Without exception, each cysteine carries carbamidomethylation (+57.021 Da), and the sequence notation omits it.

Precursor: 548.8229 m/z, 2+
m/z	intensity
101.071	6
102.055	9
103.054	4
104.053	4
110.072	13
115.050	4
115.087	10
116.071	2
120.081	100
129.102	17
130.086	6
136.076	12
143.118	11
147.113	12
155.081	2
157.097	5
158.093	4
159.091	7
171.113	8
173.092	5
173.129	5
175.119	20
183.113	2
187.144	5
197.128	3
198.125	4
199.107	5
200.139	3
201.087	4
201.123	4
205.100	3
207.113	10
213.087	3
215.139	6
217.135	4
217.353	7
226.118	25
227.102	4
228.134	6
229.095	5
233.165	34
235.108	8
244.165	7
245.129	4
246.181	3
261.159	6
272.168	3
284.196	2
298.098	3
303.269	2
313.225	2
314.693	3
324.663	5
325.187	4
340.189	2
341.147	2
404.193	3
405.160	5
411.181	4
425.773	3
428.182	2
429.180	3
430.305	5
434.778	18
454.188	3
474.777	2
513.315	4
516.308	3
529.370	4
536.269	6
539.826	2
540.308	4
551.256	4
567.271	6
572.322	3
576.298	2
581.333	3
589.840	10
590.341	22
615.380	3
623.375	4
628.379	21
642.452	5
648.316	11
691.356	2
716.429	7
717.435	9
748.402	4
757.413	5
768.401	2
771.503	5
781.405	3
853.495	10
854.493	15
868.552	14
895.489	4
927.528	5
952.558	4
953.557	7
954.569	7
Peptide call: GGNPELVALVK (confidence 0.90)
Modifications: none
Elemental formula: C49H85N13O15
Calculated mass: 1095.6288 Da
Share of listed intensity explained: 16%
Backbone bonds with an ion: 8 of 10
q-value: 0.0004
Protein: Geranylgeranyl pyrophosphate synthase (GGPS1, O95749)
Measured neutral mass: 1095.631 Da
Assignments: 147.11 is y1, 246.18 is y2, 430.31 is y4, 529.37 is y5, 642.45 is y6, 771.50 is y7, 868.55 is y8, 434.78 is y8 2+, 115.05 is b2, 229.10 is b3, 129.10 is y1-H2O, 130.09 is y1-NH3, 425.77 is y8-H2O 2+, 551.26 is b6-NH3, 539.83 is parent-H2O 2+, 540.31 is parent-NH3 2+, 102.06 is imm. E
Probably co-isolated: FLSDPQVHTVLVER/3 at m/z 547.30, with 175.12 is y1, 261.16 is b2, 615.38 is y5, 716.43 is y6, 853.50 is y7, 952.56 is y8

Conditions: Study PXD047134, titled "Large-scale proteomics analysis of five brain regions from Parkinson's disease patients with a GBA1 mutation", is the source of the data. Species sampled: Homo sapiens. Sample conditions: material: brain tissue; clinical group: control. For digestion, trypsin was used. Recorded with HCD fragmentation (instrument: Q Exactive HF).